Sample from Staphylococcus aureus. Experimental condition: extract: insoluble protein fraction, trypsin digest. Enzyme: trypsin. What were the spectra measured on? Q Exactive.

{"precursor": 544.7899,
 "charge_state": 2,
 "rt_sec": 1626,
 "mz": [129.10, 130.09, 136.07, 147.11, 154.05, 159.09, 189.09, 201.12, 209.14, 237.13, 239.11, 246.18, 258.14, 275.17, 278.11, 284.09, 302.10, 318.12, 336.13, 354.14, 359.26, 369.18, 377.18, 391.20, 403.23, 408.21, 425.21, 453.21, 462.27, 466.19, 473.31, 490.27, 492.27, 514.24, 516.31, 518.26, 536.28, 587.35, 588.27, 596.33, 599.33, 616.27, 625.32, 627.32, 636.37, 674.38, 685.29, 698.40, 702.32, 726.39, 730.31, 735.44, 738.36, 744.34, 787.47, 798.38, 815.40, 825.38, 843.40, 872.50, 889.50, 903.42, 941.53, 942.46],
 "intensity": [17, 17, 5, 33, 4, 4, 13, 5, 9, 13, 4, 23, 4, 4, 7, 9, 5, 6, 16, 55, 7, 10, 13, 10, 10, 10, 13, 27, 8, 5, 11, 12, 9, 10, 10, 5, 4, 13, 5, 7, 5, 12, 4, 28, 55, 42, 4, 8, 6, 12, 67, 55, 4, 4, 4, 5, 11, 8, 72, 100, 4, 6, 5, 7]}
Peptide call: SEHVYNLVK
Conf.: firm, 99%
Could also be: none close
Mods: none
Molecular formula: C49H77N13O15
Precursor mass error: -0.9 ppm
Share of listed intensity explained: 74%
Bonds covered: 7 of 8
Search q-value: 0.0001
Measured neutral mass: 1087.565 Da
Stretches of unproven order: S1-E2
Fragment annotation:
- y1-H2O, 129.10
- y1-NH3, 130.09
- imm Y, 136.07
- y1, 147.11
- a2, 189.09
- internal HV-CO, 209.14
- internal HV, 237.13
- y2, 246.18
- internal YN, 278.11
- b3-H2O, 336.13
- b3, 354.14
- y3, 359.26
- internal VYN, 377.18
- internal YNL, 391.20
- a4, 425.21
- b4, 453.21
- y4, 473.31
- internal VYNL, 490.27
- y8-H2O^2, 492.27
- internal HVYN, 514.24
- parent-NH3^2, 536.28
- a5, 588.27
- b5, 616.27
- y5, 636.37
- a6, 702.32
- b6, 730.31
- y6, 735.44
- a7, 815.40
- b7-H2O, 825.38
- b7, 843.40
- y7, 872.50
- b8, 942.46